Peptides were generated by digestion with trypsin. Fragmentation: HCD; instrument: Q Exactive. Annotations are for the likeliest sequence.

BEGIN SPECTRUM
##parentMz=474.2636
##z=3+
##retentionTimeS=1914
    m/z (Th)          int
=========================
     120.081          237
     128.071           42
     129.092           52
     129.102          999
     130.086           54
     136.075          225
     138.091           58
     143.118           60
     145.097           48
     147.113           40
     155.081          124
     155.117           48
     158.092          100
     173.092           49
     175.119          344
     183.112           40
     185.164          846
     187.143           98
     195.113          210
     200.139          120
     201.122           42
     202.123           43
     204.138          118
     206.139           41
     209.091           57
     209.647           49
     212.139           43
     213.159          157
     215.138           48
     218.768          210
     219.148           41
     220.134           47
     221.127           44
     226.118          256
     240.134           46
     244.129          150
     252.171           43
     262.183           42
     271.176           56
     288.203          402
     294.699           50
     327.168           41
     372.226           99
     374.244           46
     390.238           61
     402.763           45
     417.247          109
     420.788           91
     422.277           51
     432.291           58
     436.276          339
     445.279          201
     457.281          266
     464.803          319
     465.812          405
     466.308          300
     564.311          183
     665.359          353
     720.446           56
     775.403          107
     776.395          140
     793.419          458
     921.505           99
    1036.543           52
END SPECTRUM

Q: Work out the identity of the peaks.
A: 175.119: y1 +R, 288.203: y2 +L, 417.247: y3 +E, 564.311: y4 +F, 665.359: y5 +T, 793.419: y6 +Q, 921.505: y7 +K, 1036.543: y8 +D, 213.159: b2 +VI, 158.092: y1-NH3, 271.176: y2-NH3, 775.403: y6-H2O, 776.395: y6-NH3, 185.164: a2, 120.081: imm F

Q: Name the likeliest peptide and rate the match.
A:
- VIATDKQTFELR: 99%

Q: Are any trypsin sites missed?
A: Missed cleavages: 1; C-terminal to K6.

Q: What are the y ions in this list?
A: y1, y2, y3, y4, y5, y6, y7 and y8.

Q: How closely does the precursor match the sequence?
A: From the calculated m/z, 474.2647, an error of -2.3 ppm follows.